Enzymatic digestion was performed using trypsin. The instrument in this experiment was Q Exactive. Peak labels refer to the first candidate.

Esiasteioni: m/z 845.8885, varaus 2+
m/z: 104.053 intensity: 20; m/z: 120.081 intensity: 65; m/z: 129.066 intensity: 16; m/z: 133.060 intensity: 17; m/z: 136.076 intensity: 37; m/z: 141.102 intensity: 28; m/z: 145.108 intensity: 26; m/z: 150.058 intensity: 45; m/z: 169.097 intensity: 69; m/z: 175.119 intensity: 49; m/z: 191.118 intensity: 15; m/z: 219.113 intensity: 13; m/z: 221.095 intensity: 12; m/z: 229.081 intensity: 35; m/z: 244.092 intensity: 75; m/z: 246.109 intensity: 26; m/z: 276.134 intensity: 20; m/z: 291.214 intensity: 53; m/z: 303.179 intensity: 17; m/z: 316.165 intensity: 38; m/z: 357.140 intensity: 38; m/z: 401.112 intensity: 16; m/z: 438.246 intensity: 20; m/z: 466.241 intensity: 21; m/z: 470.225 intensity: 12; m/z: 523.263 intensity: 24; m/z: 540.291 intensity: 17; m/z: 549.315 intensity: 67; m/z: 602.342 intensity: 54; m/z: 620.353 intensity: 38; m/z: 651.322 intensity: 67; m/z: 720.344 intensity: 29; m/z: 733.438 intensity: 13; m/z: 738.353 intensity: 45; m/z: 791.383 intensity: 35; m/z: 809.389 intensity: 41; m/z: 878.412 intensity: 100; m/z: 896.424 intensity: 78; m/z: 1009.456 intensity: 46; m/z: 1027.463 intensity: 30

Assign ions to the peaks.
b8-H2O: 878.412
b8: 896.424
PA internal: 169.097
b5: 651.322
imm F: 120.081
b9-H2O: 1009.456
y1: 150.058
b6: 738.353
b7: 809.389
PAF internal: 316.165
imm Y: 136.076
b7-H2O: 791.383
b9: 1027.463
b6-H2O: 720.344
PA-CO internal: 141.102
tag ion: 145.108
SAS internal: 246.109
b4: 523.263
b3: 466.241
a3: 438.246
imm M: 104.053
FAG internal: 276.134
b2: 303.179
AG internal: 129.066
AF-CO internal: 191.118
AF internal: 219.113
y2: 221.095

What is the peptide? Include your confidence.
[+144.1021]-ASYGQSASMPAFAGAM
Match probability: 0.99